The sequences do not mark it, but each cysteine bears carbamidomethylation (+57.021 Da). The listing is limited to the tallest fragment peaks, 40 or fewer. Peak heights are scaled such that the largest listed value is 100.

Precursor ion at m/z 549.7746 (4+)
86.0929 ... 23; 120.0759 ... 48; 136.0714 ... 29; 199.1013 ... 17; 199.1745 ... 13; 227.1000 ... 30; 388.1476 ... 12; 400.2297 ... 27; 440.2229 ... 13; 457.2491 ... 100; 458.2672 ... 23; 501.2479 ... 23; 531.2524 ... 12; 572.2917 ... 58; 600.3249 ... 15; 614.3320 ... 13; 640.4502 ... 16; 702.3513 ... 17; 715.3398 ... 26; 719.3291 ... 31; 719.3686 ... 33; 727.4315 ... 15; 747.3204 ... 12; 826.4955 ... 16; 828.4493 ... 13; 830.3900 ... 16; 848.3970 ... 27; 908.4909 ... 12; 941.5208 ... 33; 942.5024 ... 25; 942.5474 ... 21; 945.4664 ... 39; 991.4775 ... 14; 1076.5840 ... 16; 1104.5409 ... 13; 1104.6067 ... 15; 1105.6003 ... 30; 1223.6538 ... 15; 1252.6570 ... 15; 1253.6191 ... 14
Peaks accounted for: y4 at 457.2491, y5 at 572.2917, y8 at 945.4664, b8 at 941.5208, y3 at 400.2297, y7 at 848.3970, int(LYSH) at 501.2479, y7-H2O at 830.3900, b7 at 826.4955, b6 at 727.4315, y4-NH3 at 440.2229, b5 at 614.3320
Assignment: ILYSHLVDYFPEFDGPQR [strong, 90%]
Modified residues: none; Molecular formula: C104H146N24O29; Calculated monoisotopic mass: 2195.0688 Da; Precursor mass error: +0.2 ppm; Bonds covered: 9 of 17; Taxon: Homo sapiens; Precursor neutral mass: 2195.069 Da; Residues the ladder does not order: I1-H5, Y9-F10, E12-F13, P16-R18

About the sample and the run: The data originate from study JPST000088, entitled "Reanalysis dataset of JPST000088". The sample comes from Homo sapiens. The sample was digested using trypsin. Measured on TripleTOF 5600.